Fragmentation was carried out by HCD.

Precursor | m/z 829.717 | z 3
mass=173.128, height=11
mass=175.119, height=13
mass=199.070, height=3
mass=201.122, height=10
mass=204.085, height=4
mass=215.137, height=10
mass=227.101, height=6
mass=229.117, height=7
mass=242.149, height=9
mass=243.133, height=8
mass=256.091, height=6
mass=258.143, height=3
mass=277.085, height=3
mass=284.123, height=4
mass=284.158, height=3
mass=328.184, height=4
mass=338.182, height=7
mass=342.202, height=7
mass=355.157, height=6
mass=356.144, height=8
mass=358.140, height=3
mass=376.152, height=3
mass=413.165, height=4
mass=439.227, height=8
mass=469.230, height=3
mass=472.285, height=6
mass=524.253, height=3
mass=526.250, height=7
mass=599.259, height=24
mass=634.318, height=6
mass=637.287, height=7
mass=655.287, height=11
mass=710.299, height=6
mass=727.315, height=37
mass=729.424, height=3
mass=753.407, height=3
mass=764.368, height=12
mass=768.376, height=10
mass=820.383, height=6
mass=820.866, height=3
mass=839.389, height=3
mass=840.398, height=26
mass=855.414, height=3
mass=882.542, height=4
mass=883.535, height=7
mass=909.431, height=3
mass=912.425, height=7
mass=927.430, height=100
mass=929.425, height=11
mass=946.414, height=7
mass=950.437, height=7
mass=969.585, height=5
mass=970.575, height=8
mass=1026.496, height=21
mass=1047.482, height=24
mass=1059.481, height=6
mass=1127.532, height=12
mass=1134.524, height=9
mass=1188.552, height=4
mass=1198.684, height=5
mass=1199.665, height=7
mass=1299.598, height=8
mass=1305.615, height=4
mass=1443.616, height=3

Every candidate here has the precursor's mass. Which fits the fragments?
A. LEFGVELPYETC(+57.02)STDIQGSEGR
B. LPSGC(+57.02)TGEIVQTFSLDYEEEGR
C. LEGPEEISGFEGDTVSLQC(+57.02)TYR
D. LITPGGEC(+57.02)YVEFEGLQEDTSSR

C - LEGPEEISGFEGDTVSLQC(+57.02)TYR.

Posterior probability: 99%
Marked peaks:
173.128 int(IS-CO)
175.119 y1
201.122 int(IS)
215.137 a2
227.101 int(PE)
242.149 int(LQ)
243.133 b2
258.143 int(ISG)
284.123 int(EGP)
338.182 y2
355.157 y5-H2O^2
356.144 int(PEE)
413.165 int(EGPE)
439.227 y3
469.230 int(PEEI)
526.250 b5
599.259 y4
637.287 b6-H2O
655.287 b6
710.299 y5-NH3
727.315 y5
768.376 b7
840.398 y6
855.414 b8
909.431 y7-H2O
912.425 b9
927.430 y7
1026.496 y8
1059.481 b10
1127.532 y9
1188.552 b11
1299.598 y11
1443.616 b14-H2O